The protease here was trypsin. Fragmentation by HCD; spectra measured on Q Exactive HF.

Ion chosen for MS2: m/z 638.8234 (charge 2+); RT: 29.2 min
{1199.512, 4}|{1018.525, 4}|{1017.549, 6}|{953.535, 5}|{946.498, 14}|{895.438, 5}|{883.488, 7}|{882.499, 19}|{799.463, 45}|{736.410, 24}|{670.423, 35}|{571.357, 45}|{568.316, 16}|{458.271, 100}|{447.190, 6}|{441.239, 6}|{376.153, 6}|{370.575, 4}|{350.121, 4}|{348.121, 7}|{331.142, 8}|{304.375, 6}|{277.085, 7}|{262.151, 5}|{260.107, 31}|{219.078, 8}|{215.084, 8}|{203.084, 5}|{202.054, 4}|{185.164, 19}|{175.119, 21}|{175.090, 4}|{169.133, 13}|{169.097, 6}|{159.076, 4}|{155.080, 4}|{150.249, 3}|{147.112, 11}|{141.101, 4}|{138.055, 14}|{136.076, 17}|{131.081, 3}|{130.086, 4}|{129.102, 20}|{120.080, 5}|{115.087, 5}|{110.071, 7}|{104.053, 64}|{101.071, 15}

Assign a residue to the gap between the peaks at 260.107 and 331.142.
The gap equals 71.035 and corresponds to alanine (A), which has a residue mass of 71.037.

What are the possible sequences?
GAMAM(+15.99)EVIPVSR
Probability correct: 0.99

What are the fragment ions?
175.119: y1
262.151: y2
458.271: y4
571.357: y5
670.423: y6
799.463: y7
946.498: y8
1017.549: y9
260.107: b3
331.142: b4
441.239: y4-NH3
882.499: y8-CH4SO
953.535: y9-CH4SO
101.071: a2
175.090: internal AM-CO
203.084: internal AM
219.078: internal AM(+15.99)
277.085: internal M(+15.99)E
348.121: internal AM(+15.99)E
350.121: internal MAM(+15.99)
376.153: internal M(+15.99)EV
447.190: internal AM(+15.99)EV
104.053: imm. M

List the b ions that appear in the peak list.
b3 and b4.